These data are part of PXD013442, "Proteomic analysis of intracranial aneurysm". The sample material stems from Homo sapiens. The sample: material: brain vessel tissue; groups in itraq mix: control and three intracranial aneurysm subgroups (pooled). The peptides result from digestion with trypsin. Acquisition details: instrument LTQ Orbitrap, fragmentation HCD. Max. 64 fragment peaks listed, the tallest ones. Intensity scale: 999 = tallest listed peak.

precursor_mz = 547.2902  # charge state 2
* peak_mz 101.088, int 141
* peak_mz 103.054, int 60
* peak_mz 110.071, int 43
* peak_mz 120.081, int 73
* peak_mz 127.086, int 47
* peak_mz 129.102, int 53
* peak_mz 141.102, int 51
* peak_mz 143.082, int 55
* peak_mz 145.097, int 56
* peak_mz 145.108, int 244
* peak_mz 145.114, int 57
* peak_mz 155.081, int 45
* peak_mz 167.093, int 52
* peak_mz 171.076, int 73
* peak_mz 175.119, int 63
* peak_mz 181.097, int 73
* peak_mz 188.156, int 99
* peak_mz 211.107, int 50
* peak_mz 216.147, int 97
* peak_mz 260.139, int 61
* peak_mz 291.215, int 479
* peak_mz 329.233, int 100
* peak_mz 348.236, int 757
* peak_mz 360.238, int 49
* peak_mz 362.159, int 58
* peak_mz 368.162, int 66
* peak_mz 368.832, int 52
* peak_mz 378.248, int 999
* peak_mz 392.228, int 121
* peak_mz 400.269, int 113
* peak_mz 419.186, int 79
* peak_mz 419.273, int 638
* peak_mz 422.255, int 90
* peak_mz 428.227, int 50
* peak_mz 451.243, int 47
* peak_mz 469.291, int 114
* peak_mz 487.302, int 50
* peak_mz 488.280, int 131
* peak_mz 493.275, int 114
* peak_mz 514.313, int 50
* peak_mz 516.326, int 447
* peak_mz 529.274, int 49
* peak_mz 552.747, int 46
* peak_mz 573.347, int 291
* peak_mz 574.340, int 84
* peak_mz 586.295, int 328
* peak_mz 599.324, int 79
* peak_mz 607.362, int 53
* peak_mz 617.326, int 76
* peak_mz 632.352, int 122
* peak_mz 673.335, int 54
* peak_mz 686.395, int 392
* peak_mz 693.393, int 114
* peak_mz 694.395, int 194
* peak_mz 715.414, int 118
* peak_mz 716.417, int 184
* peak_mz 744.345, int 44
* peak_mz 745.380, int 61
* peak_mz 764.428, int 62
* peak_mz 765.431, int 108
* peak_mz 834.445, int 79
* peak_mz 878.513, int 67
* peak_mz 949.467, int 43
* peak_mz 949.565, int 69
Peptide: [iTRAQ4plex]-N[Deamidated]TTPNFVR
Probability: 30%
Precursor neutral mass: 1092.566 Da
Fragment assignments:
mz,ion
145.108,intact tag
632.352,y5
834.445,y7
120.081,Imm-F
175.119,y1
260.139,b1
673.335,b5